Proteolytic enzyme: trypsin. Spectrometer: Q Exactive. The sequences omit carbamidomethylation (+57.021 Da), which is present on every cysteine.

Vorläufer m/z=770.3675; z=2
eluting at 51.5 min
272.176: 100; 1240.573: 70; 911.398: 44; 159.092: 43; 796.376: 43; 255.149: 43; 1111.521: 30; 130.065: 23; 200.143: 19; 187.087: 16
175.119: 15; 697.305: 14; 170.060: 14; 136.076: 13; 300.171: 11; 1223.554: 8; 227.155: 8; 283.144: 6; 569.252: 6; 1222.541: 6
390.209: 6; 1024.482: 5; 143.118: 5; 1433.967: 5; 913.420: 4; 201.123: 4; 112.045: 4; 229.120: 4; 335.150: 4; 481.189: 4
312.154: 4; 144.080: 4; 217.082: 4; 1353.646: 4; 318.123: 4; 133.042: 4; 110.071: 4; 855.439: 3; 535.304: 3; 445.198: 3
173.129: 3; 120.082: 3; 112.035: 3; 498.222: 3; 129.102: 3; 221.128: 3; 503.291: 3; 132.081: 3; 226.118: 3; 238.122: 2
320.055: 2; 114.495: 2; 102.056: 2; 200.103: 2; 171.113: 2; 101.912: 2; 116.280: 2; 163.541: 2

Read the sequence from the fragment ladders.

The uncharged mass of the precursor at m/z 770.3675 (2+) is 1538.720 Da.

From the C-terminus, the y series, with water plus one proton (19.018) as its origin:
y1 175.119: +156.101 = R
y2 335.150: +160.031 = C(+57.02)
y4 569.252: +234.102 = a gap that fits A + Y, or F + S, or H + P (order open)
y5 697.305: +128.053 = Q
y6 796.376: +99.071 = V
y7 911.398: +115.022 = D
y8 1024.482: +113.084 = L/I
y9 1111.521: +87.039 = S
y10 1240.573: +129.052 = E
y11 1353.646: +113.073 = L/I
The whole peptide (MH+) lies 186.08 above the last y ion, matching W

Result: WLESLDVQ[234.102 Da]CR, incomplete where a mass is shown. L = Leu or Ile.

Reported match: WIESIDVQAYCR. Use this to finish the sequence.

234.102 Da is AY, whose residues add up to 234.100.
Its calculated mass is 1538.719 Da, and the precursor gives 1538.720.

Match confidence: 99%
Peaks accounted for: 175.119 is y1 +R; 335.150 is y2 +C; 569.252 is y4 +AY; 697.305 is y5 +Q; 796.376 is y6 +V; 911.398 is y7 +D; 1024.482 is y8 +I; 1111.521 is y9 +S; 1240.573 is y10 +E; 1353.646 is y11 +I; 300.171 is b2 +WI; 318.123 is y2-NH3; 481.189 is y3-NH3; 1222.541 is y10-H2O; 272.176 is a2; 173.129 is internal SI-CO; 200.103 is internal QA; 201.123 is internal SI; 217.082 is internal ES; 229.120 is internal ID; 102.056 is imm E; 133.042 is imm C(cam); 136.076 is imm Y; 159.092 is imm W; 1223.554 is y10-H2O M+1